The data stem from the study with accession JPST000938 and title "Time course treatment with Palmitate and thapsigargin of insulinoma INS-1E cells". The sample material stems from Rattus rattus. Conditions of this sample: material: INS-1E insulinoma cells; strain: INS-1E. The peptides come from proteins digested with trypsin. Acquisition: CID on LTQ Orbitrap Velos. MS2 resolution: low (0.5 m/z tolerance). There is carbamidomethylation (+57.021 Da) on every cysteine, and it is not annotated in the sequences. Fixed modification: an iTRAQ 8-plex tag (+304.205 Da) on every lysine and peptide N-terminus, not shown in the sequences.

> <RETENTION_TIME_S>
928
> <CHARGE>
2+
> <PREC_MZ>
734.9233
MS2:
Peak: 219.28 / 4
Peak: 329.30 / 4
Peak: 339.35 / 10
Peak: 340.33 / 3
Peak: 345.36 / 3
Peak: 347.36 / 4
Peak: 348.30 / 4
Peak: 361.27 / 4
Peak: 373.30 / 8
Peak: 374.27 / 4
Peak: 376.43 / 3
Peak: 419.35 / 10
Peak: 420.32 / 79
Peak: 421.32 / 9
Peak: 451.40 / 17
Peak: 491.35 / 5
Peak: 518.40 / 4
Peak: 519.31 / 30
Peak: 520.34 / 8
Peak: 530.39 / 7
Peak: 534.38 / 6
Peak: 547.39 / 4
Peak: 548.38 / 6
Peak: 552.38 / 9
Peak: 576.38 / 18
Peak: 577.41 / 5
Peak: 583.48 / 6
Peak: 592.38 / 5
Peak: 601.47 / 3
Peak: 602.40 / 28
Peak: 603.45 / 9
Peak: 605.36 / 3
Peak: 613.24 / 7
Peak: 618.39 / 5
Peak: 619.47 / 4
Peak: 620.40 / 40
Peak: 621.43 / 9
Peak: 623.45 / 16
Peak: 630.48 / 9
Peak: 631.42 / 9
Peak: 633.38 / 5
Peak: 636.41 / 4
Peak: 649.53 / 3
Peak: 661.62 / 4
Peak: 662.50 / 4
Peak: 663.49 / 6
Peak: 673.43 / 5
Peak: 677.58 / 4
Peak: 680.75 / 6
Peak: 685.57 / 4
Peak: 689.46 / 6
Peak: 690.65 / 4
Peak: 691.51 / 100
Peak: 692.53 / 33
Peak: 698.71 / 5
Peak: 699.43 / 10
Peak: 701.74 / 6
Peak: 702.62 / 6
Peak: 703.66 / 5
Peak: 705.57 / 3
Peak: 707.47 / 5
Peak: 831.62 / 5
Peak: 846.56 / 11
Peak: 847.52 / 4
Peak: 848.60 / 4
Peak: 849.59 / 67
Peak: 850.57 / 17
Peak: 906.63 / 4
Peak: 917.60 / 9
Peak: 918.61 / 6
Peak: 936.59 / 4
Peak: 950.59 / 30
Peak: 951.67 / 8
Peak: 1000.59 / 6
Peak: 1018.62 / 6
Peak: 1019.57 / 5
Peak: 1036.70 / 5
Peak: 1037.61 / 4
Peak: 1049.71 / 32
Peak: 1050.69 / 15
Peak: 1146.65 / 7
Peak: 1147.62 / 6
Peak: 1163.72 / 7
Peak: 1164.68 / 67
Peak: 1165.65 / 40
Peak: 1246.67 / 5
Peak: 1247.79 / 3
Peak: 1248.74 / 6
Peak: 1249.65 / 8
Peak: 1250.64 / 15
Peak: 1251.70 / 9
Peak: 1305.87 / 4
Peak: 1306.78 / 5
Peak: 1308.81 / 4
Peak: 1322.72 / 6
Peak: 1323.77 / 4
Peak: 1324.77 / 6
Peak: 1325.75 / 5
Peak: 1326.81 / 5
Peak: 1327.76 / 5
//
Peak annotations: 451.40 (y1 +K), 552.38 (y2 +T), 623.45 (y3 +A), 849.59 (y5 +PE), 950.59 (y6 +T), 1049.71 (y7 +V), 420.32 (b1 +D), 519.31 (b2 +V), 620.40 (b3 +T), 846.56 (b5 +PE), 917.60 (b6 +A), 1018.62 (b7 +T), 534.38 (y2-H2O), 831.62 (y5-H2O), 602.40 (b3-H2O), 699.43 (b4-H2O), 1000.59 (b7-H2O), 491.35 (a2), 592.38 (a3), 689.46 (a4), 421.32 (b1 M+1), 520.34 (b2 M+1), 603.45 (b3-H2O M+1), 621.43 (b3 M+1), 847.52 (b5 M+1), 850.57 (y5 M+1), 918.61 (b6 M+1), 951.67 (y6 M+1), 1050.69 (y7 M+1)
Candidate sequences:
#1 DVTPEATK	0.99
PTMs: only the fixed ones; Formula: C50[13C]14H109N15[15N]2O21; Calculated mass: 1467.8394 Da; Matched intensity: 45%; Bond coverage: 6 of 7; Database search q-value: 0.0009; Measured neutral mass: 1467.832 Da